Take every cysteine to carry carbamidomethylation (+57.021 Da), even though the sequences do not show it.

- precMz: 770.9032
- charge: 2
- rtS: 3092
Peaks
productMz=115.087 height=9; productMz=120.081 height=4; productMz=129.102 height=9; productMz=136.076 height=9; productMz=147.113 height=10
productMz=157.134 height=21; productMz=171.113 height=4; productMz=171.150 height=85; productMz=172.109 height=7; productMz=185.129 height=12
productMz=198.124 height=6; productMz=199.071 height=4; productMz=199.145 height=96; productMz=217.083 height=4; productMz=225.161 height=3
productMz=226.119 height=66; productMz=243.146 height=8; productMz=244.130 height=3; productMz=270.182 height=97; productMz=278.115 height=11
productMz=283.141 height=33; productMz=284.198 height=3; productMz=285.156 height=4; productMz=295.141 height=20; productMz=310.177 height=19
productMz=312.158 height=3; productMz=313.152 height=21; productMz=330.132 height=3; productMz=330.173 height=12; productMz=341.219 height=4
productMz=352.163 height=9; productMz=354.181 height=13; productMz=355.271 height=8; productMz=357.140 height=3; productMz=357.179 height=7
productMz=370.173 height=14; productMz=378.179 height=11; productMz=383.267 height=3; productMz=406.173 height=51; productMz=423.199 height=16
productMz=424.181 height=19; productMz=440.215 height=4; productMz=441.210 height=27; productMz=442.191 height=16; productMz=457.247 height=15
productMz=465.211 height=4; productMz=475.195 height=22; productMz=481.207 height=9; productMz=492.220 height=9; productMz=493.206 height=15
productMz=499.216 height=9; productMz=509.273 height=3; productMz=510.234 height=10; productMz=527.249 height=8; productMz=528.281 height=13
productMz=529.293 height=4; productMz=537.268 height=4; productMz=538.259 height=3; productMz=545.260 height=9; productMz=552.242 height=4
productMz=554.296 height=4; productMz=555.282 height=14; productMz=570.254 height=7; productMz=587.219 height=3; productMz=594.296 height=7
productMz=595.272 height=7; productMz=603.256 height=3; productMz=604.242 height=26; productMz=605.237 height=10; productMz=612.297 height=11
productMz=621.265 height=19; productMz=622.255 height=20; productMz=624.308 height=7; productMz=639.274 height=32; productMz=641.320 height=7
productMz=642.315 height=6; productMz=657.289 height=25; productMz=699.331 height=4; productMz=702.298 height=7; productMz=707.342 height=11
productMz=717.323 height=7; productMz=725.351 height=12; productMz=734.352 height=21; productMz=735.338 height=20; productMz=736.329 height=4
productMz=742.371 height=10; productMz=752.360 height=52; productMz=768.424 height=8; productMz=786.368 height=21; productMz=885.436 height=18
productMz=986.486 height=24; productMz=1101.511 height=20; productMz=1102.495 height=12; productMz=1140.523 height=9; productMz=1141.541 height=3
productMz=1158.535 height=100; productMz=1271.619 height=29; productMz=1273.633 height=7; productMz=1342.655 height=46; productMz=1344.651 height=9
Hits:
1. VVALGDTVEEAFYK: secure
Monoisotopic mass: 1539.7821 Da
Precursor error: +6.3 ppm
Cleavages seen: 11 of 13
Protein match: Beta-adducin (ADD2, P35612)
Residues: 292-305
Neutral mass: 1539.792 Da
Order not shown by the fragments: none
Ion assignments: 120.081 imm F, 129.102 y1-H2O, 136.076 imm Y, 147.113 y1, 171.150 a2, 199.145 b2, 270.182 b3, 284.198 int(VAL), 310.177 y2, 330.132 int(EEA), 341.219 int(VALG), 355.271 a4, 357.179 int(ALGD), 383.267 b4, 440.215 y3-NH3, 457.247 y3, 528.281 y4, 786.368 y6, 885.436 y7, 986.486 y8, 1101.511 y9, 1140.523 y10-H2O, 1158.535 y10, 1271.619 y11, 1342.655 y12

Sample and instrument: Species of origin: Homo sapiens. These are HCD spectra.